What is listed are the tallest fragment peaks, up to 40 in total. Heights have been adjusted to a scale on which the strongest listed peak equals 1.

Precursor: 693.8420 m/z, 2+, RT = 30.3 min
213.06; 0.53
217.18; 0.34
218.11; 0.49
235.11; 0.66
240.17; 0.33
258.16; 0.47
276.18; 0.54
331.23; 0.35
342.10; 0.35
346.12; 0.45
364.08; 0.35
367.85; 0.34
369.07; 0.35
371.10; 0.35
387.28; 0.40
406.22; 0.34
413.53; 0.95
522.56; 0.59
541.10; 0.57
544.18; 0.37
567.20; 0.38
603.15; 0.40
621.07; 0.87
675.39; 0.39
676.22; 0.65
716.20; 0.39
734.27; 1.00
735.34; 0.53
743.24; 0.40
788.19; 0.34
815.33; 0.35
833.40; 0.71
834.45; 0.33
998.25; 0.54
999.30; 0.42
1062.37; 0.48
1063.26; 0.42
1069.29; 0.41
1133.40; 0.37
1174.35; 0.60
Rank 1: VIEQELMMHEK
Certainty: very high, 99%
Modified residues: none
Cleavages seen: 6 of 10
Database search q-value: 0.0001
Protein: Bacillaene synthase decarboxylase PksI (pksI, P40802)
Species: Bacillus subtilis
Precursor neutral mass: 1385.669 Da
Fragment annotation: 276.18 = y2, 544.18 = y4, 675.39 = y5, 788.19 = y6, 1174.35 = y9, 213.06 = b2, 342.10 = b3

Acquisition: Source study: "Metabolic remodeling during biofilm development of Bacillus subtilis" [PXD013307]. Species of origin: Bacillus subtilis subsp. subtilis NCIB 3610 = ATCC 6051 = DSM 10. The sample: strain: NCIB 3610; material: pellicle biofilm cells; time: 32 h. Proteins were cut into peptides with trypsin. Fragmentation | HCD. Fragment masses are of low resolution, good to about 0.5 m/z.